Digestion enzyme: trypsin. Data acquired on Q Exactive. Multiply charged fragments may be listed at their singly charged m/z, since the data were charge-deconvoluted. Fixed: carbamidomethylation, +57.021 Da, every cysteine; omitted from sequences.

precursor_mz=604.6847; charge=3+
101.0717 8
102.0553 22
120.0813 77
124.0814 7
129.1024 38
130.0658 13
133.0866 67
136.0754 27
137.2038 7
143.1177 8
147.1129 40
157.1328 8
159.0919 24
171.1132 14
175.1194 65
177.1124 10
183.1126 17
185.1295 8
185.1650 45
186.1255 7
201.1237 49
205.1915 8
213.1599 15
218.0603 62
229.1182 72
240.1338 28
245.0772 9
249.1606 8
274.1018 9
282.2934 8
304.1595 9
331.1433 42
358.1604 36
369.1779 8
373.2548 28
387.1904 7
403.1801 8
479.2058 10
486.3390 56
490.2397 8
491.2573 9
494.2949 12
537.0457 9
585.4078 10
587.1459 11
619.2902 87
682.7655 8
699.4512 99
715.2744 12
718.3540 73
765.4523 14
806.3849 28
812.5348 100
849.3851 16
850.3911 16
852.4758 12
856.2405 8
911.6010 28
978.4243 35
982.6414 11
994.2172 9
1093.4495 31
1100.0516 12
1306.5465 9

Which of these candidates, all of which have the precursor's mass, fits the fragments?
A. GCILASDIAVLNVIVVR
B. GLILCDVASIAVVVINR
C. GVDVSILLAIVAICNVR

Answer A: GCILASDIAVLNVIVVR. Series b and y, matched ions: 10 for A, 3 for B and 1 for C.

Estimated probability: 99%
Interpreted peaks:
mz,ion
175.1194,y1
218.0603,b2
274.1018,int(ASD)
331.1433,b3
373.2548,y3
387.1904,int(LASD)
486.3390,y4
585.4078,y5
699.4512,y6
812.5348,y7
911.6010,y8
982.6414,y9